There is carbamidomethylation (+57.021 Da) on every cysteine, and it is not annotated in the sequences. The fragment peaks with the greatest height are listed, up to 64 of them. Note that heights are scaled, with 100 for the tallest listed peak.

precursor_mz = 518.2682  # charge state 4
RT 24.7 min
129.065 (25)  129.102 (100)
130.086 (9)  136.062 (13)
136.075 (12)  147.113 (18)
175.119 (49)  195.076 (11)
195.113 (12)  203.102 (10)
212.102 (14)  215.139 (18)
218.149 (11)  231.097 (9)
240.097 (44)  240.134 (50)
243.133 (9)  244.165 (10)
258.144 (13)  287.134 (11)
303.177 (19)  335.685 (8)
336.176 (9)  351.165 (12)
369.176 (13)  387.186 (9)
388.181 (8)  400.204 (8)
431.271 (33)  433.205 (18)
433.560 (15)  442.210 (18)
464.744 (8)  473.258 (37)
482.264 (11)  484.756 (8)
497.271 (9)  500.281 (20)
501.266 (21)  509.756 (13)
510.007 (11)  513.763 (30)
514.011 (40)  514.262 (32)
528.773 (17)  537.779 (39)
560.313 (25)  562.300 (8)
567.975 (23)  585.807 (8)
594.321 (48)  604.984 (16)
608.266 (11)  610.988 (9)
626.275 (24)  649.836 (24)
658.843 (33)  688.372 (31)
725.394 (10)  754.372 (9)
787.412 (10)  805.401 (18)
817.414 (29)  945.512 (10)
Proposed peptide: [Gln->pyro-Glu]-QQEKEKELEKEQEKQR (confidence 99%)
Modified residues: cyclisation to pyroglutamate on the N-terminus; Chemical formula: C86H144N26O33; Calculated monoisotopic mass: 2069.0389 Da
Ions assigned:
| m/z | ion |
|---|---|
| 175.119 | y1 |
| 212.102 | a2 |
| 215.139 | int EL-28 |
| 240.097 | b2 |
| 240.134 | int EK-18 |
| 243.133 | int EL |
| 258.144 | int EK |
| 303.177 | y2 |
| 335.685 | y5-18^2 |
| 336.176 | y5-17^2 |
| 369.176 | b6-17^2 |
| 387.186 | int EKE |
| 400.204 | y6-18^2 |
| 431.271 | y3 |
| 433.205 | b7-18^2 |
| 442.210 | b7^2 |
| 464.744 | y7-17^2 |
| 473.258 | y7^2 |
| 482.264 | y11^3 |
| 513.763 | precursor-18^4 |
| 514.011 | precursor-17^4 |
| 514.262 | int QEKQ |
| 528.773 | y8-18^2 |
| 537.779 | y8^2 |
| 560.313 | y4 |
| 567.975 | y13^3 |
| 585.807 | y9-17^2 |
| 594.321 | y9^2 |
| 608.266 | b5-18 |
| 610.988 | y14^3 |
| 626.275 | b5 |
| 649.836 | y10-18^2 |
| 658.843 | y10^2 |
| 688.372 | y5 |
| 754.372 | b6 |
| 787.412 | y12^2 |
| 817.414 | y6 |
| 945.512 | y7 |

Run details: Sample: Homo sapiens. Recorded for this sample: clinical group: histologically normal; time: fetal; material: liver; extract: basic reversed-phase peptide fractionation; method: basic reversed-phase fractionation, LTQ Orbitrap Elite; fraction: 22. Protease for the digest: trypsin. Method used for fragmentation: HCD.